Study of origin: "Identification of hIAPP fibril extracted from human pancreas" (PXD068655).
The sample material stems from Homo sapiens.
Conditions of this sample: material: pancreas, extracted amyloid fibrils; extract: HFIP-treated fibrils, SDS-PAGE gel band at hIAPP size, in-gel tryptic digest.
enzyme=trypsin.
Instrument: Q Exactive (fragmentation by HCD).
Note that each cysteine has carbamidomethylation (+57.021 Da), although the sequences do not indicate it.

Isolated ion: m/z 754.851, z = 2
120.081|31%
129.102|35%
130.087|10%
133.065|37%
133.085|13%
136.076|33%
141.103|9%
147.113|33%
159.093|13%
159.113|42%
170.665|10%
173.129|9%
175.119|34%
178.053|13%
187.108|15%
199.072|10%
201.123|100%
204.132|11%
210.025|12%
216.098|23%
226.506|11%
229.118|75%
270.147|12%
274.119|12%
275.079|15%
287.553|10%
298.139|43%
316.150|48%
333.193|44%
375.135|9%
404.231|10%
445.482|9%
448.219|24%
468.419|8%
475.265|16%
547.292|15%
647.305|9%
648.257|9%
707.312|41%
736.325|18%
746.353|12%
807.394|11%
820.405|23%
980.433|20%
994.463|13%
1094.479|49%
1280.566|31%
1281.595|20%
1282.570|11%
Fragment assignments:
mz,ion
147.11,y1+
333.19,y2+
448.22,y3+
547.29,y4+
707.31,y5+
820.41,y6+
980.43,y7+
1094.48,y8+
1280.57,y10+
229.12,b2+
316.15,b3+
129.10,y1-H2O+
130.09,y1-NH3+
298.14,b3-H2O+
201.12,a2+
159.11,internal-SV-CO
187.11,internal-SV
275.08,internal-NC
375.14,internal-CVD
159.09,imm. W
Best candidate: VESVNCICVDWK
Assignment confidence: near certain
Formula: C64H101N17O21S2 | Theoretical neutral mass: 1507.6799 Da | Matched intensity: 61% | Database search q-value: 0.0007 | Protein's organism: Homo sapiens | Observed mass: 1507.687 Da